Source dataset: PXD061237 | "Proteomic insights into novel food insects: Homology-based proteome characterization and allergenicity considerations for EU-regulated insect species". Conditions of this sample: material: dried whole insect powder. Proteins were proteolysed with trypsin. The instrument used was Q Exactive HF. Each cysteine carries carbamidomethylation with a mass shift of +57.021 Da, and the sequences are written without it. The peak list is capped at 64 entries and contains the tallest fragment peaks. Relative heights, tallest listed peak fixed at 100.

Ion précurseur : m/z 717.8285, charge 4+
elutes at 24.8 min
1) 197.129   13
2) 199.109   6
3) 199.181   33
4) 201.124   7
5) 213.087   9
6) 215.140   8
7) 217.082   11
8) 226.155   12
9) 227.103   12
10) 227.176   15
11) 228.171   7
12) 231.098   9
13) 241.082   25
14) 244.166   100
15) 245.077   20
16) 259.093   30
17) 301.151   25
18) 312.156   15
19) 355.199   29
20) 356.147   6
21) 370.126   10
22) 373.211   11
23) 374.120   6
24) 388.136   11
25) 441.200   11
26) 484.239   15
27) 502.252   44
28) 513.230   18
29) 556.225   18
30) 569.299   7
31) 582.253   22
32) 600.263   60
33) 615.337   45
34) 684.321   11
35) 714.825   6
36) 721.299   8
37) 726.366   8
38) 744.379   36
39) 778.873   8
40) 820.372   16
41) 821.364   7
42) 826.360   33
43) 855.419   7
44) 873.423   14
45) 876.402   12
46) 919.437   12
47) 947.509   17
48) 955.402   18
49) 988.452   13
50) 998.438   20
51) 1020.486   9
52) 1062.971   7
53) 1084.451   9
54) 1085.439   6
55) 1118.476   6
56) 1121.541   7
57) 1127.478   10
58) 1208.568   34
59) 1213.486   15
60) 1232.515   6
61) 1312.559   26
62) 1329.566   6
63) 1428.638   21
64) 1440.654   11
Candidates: {"KGDPDSPEEEEVKPVDEDEELEEPK": 0.99}
Chemical formula: C120H186N28O53
Share of listed intensity explained: 81%
Bond coverage: 18 of 24
Protein match: TnT (TpnT, A0A7D5FZP1)
Protein positions: 326-350
Precursor neutral mass: 2867.285 Da
Residues whose order the peaks leave open: K1-D3, P4-D5, P7-E8, P14-V15, P24-K25
Peak labels:
y2: 244.166
y3: 373.211
y4: 502.252
y5: 615.337
y6: 744.379
y7: 873.423
y8: 988.452
y10: 1232.515
y12: 1428.638
y12^2+: 714.825
y13^2+: 778.873
b3: 301.151
b5: 513.230
b6: 600.263
b8: 826.360
b9: 955.402
b10: 1084.451
b11: 1213.486
b12: 1312.559
b13: 1440.654
b16^2+: 876.402
b18^2+: 998.438
b20^2+: 1127.478
y2-18: 226.155
y3-18: 355.199
y4-18: 484.239
y6-18: 726.366
y7-18: 855.419
b6-18: 582.253
b20-18^2+: 1118.476
internal PV: 197.129
internal PE-28: 199.109
internal DP: 213.087
internal DE-28: 217.082
internal PE: 227.103
internal VK: 228.171
internal EE-28: 231.098
internal EE-18: 241.082
internal DE: 245.077
internal EE: 259.093
internal PVD: 312.156
internal PEE: 356.147
internal EEE-18: 370.126
internal EDE: 374.120
internal EEE: 388.136
internal PVDE: 441.200
internal PVDED: 556.225